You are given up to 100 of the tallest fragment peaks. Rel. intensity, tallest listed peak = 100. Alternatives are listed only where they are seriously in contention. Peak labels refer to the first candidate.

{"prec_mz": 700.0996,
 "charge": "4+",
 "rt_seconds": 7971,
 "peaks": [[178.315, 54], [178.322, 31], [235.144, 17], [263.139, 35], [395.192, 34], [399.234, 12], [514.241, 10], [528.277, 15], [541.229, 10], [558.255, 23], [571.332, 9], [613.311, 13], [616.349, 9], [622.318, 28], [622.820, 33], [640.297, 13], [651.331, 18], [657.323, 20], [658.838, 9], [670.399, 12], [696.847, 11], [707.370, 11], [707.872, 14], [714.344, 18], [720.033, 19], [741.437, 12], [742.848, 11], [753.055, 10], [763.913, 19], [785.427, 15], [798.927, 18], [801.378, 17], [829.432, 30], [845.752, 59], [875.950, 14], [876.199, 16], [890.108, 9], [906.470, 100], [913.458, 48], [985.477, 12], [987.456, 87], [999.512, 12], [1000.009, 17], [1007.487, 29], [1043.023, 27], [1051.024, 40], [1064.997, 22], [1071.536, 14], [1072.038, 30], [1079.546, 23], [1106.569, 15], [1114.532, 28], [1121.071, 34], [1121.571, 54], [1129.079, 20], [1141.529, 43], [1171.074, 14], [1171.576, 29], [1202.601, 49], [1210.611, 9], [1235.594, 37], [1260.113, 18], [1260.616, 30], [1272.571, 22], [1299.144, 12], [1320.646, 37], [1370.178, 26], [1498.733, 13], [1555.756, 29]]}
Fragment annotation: 235.14: a2, 263.14: b2, 395.19: c3, 541.23: b4, 558.26: c4, 571.33: z5, 622.32: z11²⁺, 622.82: z11²⁺ isotope, 640.30: b5, 657.32: c5, 658.84: y12²⁺, 670.40: z6, 707.37: z13²⁺, 707.87: z13²⁺ isotope, 714.34: c6, 720.03: y20³⁺, 753.06: y21³⁺, 763.91: z14²⁺, 785.43: z7, 801.38: c7, 829.43: z15²⁺, 845.75: y23³⁺, 906.47: z17²⁺, 987.46: c8, 999.51: z18²⁺, 1000.01: z18²⁺ isotope, 1007.49: c18²⁺, 1043.02: z19²⁺, 1065.00: c19²⁺, 1071.54: z20²⁺, 1072.04: z20²⁺ isotope, 1079.55: y20²⁺, 1106.57: z10, 1114.53: c20²⁺, 1121.07: z21²⁺, 1121.57: z21²⁺ isotope, 1129.08: y21²⁺, 1141.53: c10, 1171.07: c21²⁺, 1171.58: c21²⁺ isotope, 1202.60: z22²⁺, 1210.61: y22²⁺, 1235.59: c22²⁺, 1260.11: z23²⁺, 1260.62: z23²⁺ isotope, 1272.57: c11, 1320.65: c24²⁺, 1498.73: c13, 1555.76: c14
Matches:
#1 YVDYVGSWGPMILGHSHPDVLEAVR	99%
Mass error: -0.0 ppm
Matched intensity: 77%
Bond coverage: 19 of 24
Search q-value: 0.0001
Precursor neutral mass: 2796.369 Da

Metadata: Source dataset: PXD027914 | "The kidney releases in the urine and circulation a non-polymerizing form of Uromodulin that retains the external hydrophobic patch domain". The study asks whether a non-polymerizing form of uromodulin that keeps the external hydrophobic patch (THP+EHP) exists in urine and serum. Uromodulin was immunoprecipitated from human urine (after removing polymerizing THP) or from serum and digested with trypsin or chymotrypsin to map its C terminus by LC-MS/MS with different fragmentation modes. Recorded for this sample: organism: Homo sapiens; method: Orbitrap Fusion Lumos, trypsin digest, EThcD. The digestion used trypsin. Ions fragmented via EThcD.